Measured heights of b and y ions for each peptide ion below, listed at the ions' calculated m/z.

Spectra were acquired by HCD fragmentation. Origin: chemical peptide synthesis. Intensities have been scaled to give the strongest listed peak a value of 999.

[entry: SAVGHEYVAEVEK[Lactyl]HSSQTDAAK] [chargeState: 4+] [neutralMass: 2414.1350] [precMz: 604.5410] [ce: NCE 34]
#1 147.113/604 y1
#2 159.076/444 b2
#3 218.150/265 y2
#4 258.145/92 b3
#5 289.187/346 y3
#6 372.669/51 b7²⁺
#7 404.214/145 y4
#8 452.225/136 b5
#9 472.725/234 y9²⁺
#10 505.262/175 y5
#11 572.783/402 y10²⁺
#12 581.268/462 b6
#13 633.320/224 y6
#14 637.305/329 y11²⁺
#15 686.839/638 y12²⁺
#16 700.999/179 y18³⁺
#17 720.006/231 y19³⁺
#18 720.352/468 y7
#19 744.331/999 b7
#20 751.360/382 y13²⁺
#21 753.029/187 y20³⁺
#22 786.879/583 y14²⁺
#23 807.384/714 y8
#24 836.413/105 y15²⁺
#25 843.400/413 b8
#26 914.437/223 b9
#27 917.945/129 y16²⁺
#28 944.443/664 y9
#29 982.466/126 y17²⁺
#30 1043.479/139 b10
#31 1144.559/191 y10
#32 1273.602/148 y11
#33 1372.670/72 y12
#34 1572.750/54 y14

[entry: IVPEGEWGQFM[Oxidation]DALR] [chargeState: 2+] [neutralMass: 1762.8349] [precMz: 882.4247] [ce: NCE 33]
#1 175.119/507 y1
#2 213.160/202 b2
#3 288.203/127 y2
#4 359.240/411 y3
#5 474.267/145 y4
#6 621.302/136 y5
#7 625.319/48 b6
#8 663.301/42 y11²⁺
#9 768.371/276 y6
#10 776.348/839 y13²⁺
#11 896.429/129 y7
#12 953.451/999 y8
#13 1139.530/589 y9
#14 1268.573/111 y10
#15 1325.594/552 y11
#16 1454.637/150 y12
#17 1551.690/299 y13

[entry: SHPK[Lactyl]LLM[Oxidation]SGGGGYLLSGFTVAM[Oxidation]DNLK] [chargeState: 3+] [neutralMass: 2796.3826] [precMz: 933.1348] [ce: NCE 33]
#1 147.113/385 y1
#2 225.098/314 b2
#3 260.197/150 y2
#4 374.240/330 y3
#5 489.267/211 y4
#6 522.267/188 b4
#7 548.776/176 b10²⁺
#8 577.287/180 b11²⁺
#9 605.798/652 b12²⁺
#10 635.351/213 b5
#11 636.302/256 y5
#12 687.330/201 b13²⁺
#13 707.339/674 y6
#14 743.872/252 b14²⁺
#15 748.435/434 b6
#16 806.408/502 y7
#17 895.471/362 b7
#18 907.455/686 y8
#19 908.451/161 y18²⁺
#20 1054.524/272 y9
#21 1111.545/617 y10
#22 1153.567/288 b11
#23 1198.577/999 y11
#24 1210.589/914 b12
#25 1311.661/334 y12
#26 1373.652/567 b13
#27 1424.745/165 y13
#28 1486.736/331 b14

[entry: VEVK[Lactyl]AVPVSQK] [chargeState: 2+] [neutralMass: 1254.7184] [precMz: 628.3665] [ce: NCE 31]
#1 147.113/906 y1
#2 229.118/811 b2
#3 275.171/97 y2
#4 328.187/77 b3
#5 362.203/322 y3
#6 461.272/70 y4
#7 464.777/76 y8²⁺
#8 514.311/88 y9²⁺
#9 528.303/209 b4
#10 558.325/999 y5
#11 599.340/49 b5
#12 657.393/17 y6
#13 728.430/436 y7
#14 1027.615/279 y9

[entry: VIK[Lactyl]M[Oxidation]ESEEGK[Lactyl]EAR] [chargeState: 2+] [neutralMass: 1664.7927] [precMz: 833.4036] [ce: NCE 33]
#1 175.119/403 y1
#2 213.160/150 b2
#3 246.156/270 y2
#4 375.199/248 y3
#5 413.276/371 b3
#6 632.336/574 y5
#7 727.327/471 y11²⁺
#8 761.379/450 y6
#9 890.421/331 y7
#10 977.453/912 y8
#11 1106.496/999 y9
#12 1253.531/716 y10
#13 1453.647/340 y11

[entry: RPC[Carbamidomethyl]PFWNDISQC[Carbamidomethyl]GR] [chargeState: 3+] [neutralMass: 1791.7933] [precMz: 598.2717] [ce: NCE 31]
#1 175.119/999 y1
#2 256.126/76 b4²⁺
#3 392.171/129 y3
#4 414.192/119 b3
#5 418.190/44 y7²⁺
#6 422.700/48 b6²⁺
#7 475.211/74 y8²⁺
#8 520.230/298 y4
#9 537.235/159 b8²⁺
#10 607.262/706 y5
#11 658.313/451 b5
#12 720.346/276 y6
#13 835.373/155 y7
#14 844.392/47 b6
#15 949.416/198 y8
#16 958.435/19 b7
#17 1073.462/226 b8
#18 1135.495/14 y9

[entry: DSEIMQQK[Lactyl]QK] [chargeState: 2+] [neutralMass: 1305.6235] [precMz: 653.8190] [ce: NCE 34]
#1 147.113/119 y1
#2 203.066/223 b2
#3 275.171/98 y2
#4 332.109/658 b3
#5 366.206/6 y5²⁺
#6 431.726/25 y6²⁺
#7 445.193/142 b4
#8 475.287/370 y3
#9 576.233/23 b5
#10 603.346/252 y4
#11 704.292/8 b6
#12 731.405/345 y5
#13 862.445/999 y6
#14 975.529/326 y7
#15 1104.572/58 y8

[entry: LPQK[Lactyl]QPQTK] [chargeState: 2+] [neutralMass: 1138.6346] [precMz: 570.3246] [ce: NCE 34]
#1 147.113/87 y1
#2 211.144/57 b2
#3 248.160/140 y2
#4 339.203/21 b3
#5 376.219/14 y3
#6 465.256/31 y7²⁺
#7 473.272/467 y4
#8 513.783/999 y8²⁺
#9 539.319/41 b4
#10 601.330/58 y5
#11 667.377/104 b5
#12 801.446/240 y6
#13 892.489/19 b7
#14 929.505/175 y7
#15 1026.558/113 y8

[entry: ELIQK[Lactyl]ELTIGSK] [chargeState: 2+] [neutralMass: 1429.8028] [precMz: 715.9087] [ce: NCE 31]
#1 147.113/199 y1
#2 234.145/89 y2
#3 243.134/999 b2
#4 291.166/529 y3
#5 356.218/84 b3
#6 374.216/19 y7²⁺
#7 404.250/315 y4
#8 474.274/26 y8²⁺
#9 484.277/25 b4
#10 505.298/350 y5
#11 514.287/6 b8²⁺
#12 538.303/283 y9²⁺
#13 594.845/176 y10²⁺
#14 618.382/251 y6
#15 651.387/20 y11²⁺
#16 684.393/59 b5
#17 747.425/496 y7
#18 813.435/13 b6
#19 926.519/3 b7
#20 947.541/692 y8
#21 1027.567/2 b8
#22 1075.599/543 y9
#23 1188.683/223 y10

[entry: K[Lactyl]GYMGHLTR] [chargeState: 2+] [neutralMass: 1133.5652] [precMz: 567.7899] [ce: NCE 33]
#1 175.119/470 y1
#2 258.145/613 b2
#3 276.167/368 y2
#4 389.251/229 y3
#5 421.208/773 b3
#6 526.310/292 y4
#7 583.331/930 y5
#8 714.372/639 y6
#9 877.435/600 y7
#10 934.456/999 y8

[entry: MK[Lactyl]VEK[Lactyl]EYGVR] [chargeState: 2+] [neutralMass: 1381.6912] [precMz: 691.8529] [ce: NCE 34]
#1 175.119/149 y1
#2 274.187/13 y2
#3 312.161/31 y5²⁺
#4 331.209/74 y3
#5 332.164/396 b2
#6 412.219/7 y6²⁺
#7 431.232/103 b3
#8 494.272/151 y4
#9 560.275/16 b4
#10 623.315/140 y5
#11 626.333/22 y9²⁺
#12 823.431/237 y6
#13 952.473/617 y7
#14 1051.542/999 y8
#15 1251.658/95 y9

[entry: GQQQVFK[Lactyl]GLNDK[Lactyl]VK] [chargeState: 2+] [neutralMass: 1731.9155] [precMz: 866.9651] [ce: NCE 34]
#1 147.113/232 y1
#2 186.087/287 b2
#3 246.181/77 y2
#4 314.146/234 b3
#5 442.204/152 b4
#6 446.297/201 y3
#7 541.273/132 b5
#8 561.324/125 y4
#9 644.320/22 b11²⁺
#10 675.367/217 y5
#11 774.425/24 y12²⁺
#12 788.451/91 y6
#13 845.473/999 y7
#14 1045.589/459 y8
#15 1192.657/939 y9
#16 1291.726/390 y10
#17 1419.784/129 y11